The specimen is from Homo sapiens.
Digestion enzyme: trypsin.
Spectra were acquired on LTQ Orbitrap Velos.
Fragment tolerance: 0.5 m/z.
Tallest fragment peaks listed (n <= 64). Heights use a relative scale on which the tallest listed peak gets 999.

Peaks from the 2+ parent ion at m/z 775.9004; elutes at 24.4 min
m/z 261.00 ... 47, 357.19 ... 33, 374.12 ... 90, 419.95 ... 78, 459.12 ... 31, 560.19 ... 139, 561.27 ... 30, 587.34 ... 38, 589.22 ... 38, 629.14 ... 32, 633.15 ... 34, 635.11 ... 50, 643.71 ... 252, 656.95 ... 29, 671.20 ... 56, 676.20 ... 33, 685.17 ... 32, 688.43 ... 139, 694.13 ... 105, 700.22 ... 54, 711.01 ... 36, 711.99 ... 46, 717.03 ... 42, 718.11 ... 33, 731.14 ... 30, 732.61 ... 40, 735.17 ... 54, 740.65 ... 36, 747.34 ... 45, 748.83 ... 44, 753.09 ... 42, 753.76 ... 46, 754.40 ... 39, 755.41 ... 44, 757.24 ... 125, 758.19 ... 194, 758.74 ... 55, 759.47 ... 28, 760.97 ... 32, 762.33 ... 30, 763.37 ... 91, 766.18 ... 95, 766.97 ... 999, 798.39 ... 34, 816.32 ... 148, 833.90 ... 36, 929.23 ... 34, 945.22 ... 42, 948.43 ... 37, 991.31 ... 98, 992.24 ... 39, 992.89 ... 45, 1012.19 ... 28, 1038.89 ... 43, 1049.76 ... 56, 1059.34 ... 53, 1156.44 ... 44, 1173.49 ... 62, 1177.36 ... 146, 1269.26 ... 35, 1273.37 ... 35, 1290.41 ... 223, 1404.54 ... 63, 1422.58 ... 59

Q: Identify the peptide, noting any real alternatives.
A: YTLNNEKQWINK
Estimated confidence: 99%
Other possibilities: nothing close

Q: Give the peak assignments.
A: 766.97: precursor-H2O^2+ | 643.71: y10^2+ | 1290.41: b10 | 816.32: y6 | 1177.36: b9 | 560.19: y4 | 688.43: y5 | 991.31: b8 | 374.12: y3 | 1404.54: b11 | 1173.49: y9 | 671.20: y5-NH3 | 735.17: b6 | 1059.34: y8 | 261.00: y2 | 1156.44: y9-NH3 | 992.24: b8 iso1 | 587.34: y9^2+ | 561.27: y4 iso1